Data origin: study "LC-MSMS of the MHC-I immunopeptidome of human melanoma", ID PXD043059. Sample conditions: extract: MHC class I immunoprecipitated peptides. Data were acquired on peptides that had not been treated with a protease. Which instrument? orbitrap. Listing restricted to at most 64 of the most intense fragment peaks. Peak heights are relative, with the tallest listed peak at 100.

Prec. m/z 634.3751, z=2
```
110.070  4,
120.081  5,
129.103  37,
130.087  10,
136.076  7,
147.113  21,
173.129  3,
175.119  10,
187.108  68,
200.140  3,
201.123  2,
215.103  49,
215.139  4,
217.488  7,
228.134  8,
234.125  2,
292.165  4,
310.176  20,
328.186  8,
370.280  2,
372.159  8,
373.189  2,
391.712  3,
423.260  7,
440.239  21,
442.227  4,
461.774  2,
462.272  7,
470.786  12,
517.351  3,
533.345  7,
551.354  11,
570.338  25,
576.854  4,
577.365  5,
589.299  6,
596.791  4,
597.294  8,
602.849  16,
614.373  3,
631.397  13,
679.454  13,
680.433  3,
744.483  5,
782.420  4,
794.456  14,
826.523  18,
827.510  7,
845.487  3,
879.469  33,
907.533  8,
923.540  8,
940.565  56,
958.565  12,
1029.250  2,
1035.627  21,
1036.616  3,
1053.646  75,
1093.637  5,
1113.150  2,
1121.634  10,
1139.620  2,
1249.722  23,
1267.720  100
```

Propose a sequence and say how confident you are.
DVINFKKIYK
Confidence in the match: 0.99

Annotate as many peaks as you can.
mz,ion
147.113,y1
310.176,y2
423.260,y3
551.354,y4
679.454,y5
826.523,y6
940.565,y7
470.786,y7²⁺
1053.646,y8
576.854,y9²⁺
215.103,b2
328.186,b3
442.227,b4
589.299,b5
845.487,b7
958.565,b8
1121.634,b9
129.103,y1-H2O
130.087,y1-NH3
292.165,y2-H2O
533.345,y4-H2O
923.540,y7-NH3
462.272,y7-NH3²⁺
1036.616,y8-NH3
187.108,a2
1093.637,a9
200.140,IN-CO internal
228.134,IN internal
370.280,KKI internal
517.351,FKKI internal
120.081,imm. F
136.076,imm. Y